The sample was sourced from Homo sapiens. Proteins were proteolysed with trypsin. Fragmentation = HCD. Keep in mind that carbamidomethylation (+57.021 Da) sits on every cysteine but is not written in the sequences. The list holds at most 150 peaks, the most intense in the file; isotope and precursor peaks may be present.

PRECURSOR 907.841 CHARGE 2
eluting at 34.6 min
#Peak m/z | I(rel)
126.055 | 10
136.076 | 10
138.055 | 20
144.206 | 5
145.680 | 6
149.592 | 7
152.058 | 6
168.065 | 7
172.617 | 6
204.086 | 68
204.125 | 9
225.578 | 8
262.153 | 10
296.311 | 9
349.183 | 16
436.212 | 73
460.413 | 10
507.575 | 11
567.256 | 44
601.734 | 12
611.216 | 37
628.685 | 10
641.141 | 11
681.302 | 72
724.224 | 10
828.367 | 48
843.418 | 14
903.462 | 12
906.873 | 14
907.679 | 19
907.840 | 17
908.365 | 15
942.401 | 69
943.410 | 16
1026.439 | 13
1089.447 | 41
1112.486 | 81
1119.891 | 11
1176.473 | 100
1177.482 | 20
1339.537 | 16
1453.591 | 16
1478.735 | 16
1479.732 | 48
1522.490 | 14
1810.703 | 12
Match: MDDGGYSM(ox)NFNMSSSR
How sure: 99%
Modified residues: oxidation on M8
Elemental formula: C71H107N21O29S3
Explained intensity: 59%
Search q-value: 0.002
What each peak is: Imm-Y = 136.076, y2 = 262.153, y3 = 349.183, y4 = 436.212, y5 = 567.256, y6 = 681.302, y7 = 828.367, precursor++ = 907.840, y8 = 942.401, y8 isotope = 943.410, y9 = 1089.447, y10-CH4SO = 1112.486, y10 = 1176.473, y10 isotope = 1177.482, y11 = 1339.537, y13 = 1453.591